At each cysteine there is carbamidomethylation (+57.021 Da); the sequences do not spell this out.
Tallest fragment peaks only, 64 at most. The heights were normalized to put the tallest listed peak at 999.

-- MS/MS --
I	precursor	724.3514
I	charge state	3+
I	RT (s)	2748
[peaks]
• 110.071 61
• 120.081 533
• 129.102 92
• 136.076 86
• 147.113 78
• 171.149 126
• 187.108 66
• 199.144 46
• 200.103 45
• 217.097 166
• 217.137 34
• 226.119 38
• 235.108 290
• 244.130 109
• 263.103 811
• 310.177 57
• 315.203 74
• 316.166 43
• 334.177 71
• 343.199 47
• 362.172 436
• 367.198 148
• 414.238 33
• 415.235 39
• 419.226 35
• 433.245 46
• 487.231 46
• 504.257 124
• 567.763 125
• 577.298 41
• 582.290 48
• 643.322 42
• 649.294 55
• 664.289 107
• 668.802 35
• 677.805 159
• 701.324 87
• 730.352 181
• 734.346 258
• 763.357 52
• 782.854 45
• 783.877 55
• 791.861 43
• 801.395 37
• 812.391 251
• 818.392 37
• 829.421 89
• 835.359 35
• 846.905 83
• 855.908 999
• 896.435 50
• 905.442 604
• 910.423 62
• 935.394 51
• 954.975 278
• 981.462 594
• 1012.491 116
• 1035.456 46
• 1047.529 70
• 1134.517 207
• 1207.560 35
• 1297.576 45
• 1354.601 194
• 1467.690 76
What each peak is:
147.113  y1
310.177  y2
367.198  y3
504.257  y4
664.289  y5
763.357  y6
910.423  y7
981.462  y8
1134.517  y9
567.763  y9^2+
1297.576  y10
649.294  y10^2+
1354.601  y11
677.805  y11^2+
1467.690  y12
734.346  y12^2+
783.877  y13^2+
812.391  y14^2+
855.908  y15^2+
905.442  y16^2+
954.975  y17^2+
1012.491  y18^2+
263.103  b2
362.172  b3
129.102  y1-H2O
487.231  y4-NH3
846.905  y15-H2O^2+
896.435  y16-H2O^2+
235.108  a2
334.177  a3
171.149  int(VV-CO)
187.108  int(VS)
199.144  int(VV)
226.119  int(VSG-H2O)
244.130  int(VSG)
343.199  int(VVSG)
433.245  int(VIGY)
110.071  immonium H
120.081  immonium F
136.076  immonium Y
Top hit: FDVVSGVIGYH[Oxidation]AFVCHGYK, 90%
Theoretical neutral mass: 2170.0306 Da; Share of listed intensity explained: 85%; Precursor neutral mass: 2170.032 Da; Stretches of unproven order: none

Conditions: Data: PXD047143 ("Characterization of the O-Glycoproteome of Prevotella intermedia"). The sample was obtained from Prevotella intermedia ATCC 25611 = DSM 20706. The sample: strain: ATCC 25611. Proteolysis: trypsin. Mass spectrometer used: Orbitrap Fusion Lumos.